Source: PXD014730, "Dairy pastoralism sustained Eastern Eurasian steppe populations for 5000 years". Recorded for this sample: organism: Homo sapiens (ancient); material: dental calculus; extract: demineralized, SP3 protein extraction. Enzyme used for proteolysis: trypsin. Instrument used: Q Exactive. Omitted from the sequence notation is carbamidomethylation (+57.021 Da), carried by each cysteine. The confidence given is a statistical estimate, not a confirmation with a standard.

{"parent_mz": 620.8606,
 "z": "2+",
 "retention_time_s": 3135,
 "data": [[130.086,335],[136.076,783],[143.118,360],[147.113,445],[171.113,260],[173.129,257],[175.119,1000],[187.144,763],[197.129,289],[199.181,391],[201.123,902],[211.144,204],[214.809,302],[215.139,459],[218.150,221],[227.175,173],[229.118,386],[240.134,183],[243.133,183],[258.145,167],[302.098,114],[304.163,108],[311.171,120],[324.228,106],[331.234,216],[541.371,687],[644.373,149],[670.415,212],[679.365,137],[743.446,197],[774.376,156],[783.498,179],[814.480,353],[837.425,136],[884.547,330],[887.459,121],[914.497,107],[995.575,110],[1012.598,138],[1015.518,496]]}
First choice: VEQTLEPIIAK
How sure: firm, 99%
Mass error: -0.6 ppm; Explained intensity: 35%; Cleavages seen: 8 of 10; Neutral mass: 1239.707 Da
Identified fragments:
201.123,a2
541.371,y5
147.113,y1
229.118,b2
130.086,y1-NH3
884.547,y8
218.150,y2
331.234,y3
670.415,y6
783.498,y7
1012.598,y9
995.575,y9-NH3
324.228,int(PII)